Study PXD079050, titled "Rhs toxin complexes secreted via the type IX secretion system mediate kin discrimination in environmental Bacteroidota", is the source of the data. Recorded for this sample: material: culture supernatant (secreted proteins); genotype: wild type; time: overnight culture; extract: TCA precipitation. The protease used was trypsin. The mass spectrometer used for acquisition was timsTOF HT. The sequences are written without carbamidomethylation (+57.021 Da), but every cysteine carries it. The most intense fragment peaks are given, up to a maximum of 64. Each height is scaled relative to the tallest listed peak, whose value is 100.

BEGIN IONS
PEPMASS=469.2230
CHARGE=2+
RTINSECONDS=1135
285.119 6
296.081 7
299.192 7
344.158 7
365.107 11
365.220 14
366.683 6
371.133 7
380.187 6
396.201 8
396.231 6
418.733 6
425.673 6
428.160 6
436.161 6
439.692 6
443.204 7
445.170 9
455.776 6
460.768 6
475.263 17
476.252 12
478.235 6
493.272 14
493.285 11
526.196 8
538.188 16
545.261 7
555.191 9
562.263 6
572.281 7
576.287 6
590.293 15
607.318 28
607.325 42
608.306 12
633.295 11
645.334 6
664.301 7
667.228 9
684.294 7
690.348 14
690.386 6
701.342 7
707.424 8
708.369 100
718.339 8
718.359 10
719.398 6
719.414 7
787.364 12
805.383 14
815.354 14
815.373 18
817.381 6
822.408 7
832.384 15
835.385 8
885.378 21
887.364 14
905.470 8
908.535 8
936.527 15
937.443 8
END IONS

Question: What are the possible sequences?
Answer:
1. DNTNQFAK (prob. 0.99)

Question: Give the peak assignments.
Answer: int. TNQ = 344.158; y3 = 365.220; b4 = 445.170; y4-H2O = 475.263; y4-NH3 = 476.252; y4 = 493.272; y5-NH3 = 590.293; y5 = 607.318; y6-H2O = 690.348; y6 = 708.369; y7-NH3 = 805.383; y7 = 822.408; precursor = 937.443

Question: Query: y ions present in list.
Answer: y3, y4, y5, y6 and y7.

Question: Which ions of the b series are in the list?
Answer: b4.

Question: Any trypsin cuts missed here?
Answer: No, none.